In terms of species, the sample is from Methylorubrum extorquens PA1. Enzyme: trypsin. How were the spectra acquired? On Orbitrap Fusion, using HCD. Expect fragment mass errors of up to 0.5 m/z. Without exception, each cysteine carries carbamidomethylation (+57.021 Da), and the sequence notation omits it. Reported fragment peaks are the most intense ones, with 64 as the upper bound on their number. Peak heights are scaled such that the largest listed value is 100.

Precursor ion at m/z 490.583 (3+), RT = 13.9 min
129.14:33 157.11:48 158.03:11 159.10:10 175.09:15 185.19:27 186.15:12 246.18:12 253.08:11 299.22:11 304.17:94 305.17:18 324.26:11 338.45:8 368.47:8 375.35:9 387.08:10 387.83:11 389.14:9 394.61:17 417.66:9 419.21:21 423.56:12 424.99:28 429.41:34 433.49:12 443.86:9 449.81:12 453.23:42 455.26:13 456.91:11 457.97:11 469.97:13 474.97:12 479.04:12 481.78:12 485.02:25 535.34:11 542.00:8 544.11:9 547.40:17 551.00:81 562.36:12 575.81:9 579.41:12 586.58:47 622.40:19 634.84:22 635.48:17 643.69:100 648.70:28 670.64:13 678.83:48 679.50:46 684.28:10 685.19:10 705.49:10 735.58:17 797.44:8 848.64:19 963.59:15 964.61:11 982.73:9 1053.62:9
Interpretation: LANAHDLSTKDER
Confidence: 99%
Lower-ranked matches: none
Molecular formula: C60H100N20O23; Intensity explained: 59%; Backbone bonds with an ion: 10 of 12; Precursor neutral mass: 1468.727 Da
Matched peaks:
* 643.69 = y11^2
* 304.17 = y2
* 551.00 = y9^2
* 678.83 = y12^2
* 157.11 = a2 or y1-18
* 586.58 = y10^2
* 453.23 = y12^3
* 429.41 = y11^3
* 648.70 = b12^2
* 424.99 = y7^2
* 185.19 = b2
* 485.02 = p-18^3
* 419.21 = y3
* 848.64 = y7
* 622.40 = b6
* 547.40 = y4
* 735.58 = b7 or y6
* 963.59 = y8
* 175.09 = y1
* 964.61 = y8 isotope
* 299.22 = b3
* 368.47 = y6^2 or b7^2